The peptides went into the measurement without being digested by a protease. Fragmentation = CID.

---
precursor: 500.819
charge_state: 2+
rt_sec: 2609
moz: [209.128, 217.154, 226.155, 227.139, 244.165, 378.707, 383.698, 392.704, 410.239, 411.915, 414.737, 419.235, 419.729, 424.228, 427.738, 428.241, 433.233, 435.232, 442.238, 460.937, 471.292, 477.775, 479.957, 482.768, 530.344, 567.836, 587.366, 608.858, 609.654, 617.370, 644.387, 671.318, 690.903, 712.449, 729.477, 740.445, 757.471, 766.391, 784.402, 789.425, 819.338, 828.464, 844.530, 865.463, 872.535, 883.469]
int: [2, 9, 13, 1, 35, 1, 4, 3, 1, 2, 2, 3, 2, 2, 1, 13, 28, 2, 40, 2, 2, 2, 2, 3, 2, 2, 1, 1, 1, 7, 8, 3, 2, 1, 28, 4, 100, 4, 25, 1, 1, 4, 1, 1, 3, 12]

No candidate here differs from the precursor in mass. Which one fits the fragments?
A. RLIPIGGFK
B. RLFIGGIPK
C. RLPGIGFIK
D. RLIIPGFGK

B

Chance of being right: 99%
Peak identities: 757.471 -> b7, 244.165 -> y2, 729.477 -> a7, 226.155 -> y2-H2O, 644.387 -> b6, 740.445 -> b7-NH3, 471.292 -> y5, 530.344 -> b4, 587.366 -> b5, 227.139 -> y2-NH3, 844.530 -> y8